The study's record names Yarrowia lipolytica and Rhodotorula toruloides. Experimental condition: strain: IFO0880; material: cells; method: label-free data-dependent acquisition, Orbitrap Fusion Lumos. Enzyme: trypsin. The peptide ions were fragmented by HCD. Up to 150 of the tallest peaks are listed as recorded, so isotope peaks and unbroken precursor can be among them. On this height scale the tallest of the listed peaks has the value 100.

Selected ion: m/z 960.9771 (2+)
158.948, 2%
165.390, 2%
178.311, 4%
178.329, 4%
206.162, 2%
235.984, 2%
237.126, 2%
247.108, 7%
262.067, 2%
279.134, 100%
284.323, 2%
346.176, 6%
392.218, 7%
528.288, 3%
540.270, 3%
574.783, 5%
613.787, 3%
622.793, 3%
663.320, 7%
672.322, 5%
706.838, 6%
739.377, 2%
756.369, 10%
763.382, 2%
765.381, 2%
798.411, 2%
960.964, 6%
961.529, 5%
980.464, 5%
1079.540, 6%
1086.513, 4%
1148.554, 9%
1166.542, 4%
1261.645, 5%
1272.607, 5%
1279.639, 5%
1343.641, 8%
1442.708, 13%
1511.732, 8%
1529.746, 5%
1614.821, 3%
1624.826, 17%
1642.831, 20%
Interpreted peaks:
  237.126 a2
  247.108 b2-H2O
  279.134 y2
  346.176 b3-H2O
  392.218 y3
  663.320 b12-H2O²⁺
  672.322 b12²⁺
  756.369 b14-H2O²⁺
  765.381 b14²⁺
  798.411 b7
  1086.513 b10
  1272.607 b11
  1343.641 b12
  1442.708 b13
  1511.732 b14-H2O
  1529.746 b14
  1614.821 a15
  1624.826 b15-H2O
  1642.831 b15
Peptide matches:
#1 YTVPSIHSNSWAVSLPY - probable
Mods: none
Error: -1.1 ppm
Backbone bonds with an ion: 7 of 16
Precursor neutral mass: 1919.940 Da
Residues whose order the peaks leave open: Y1-H7, S8-S10, P16-Y17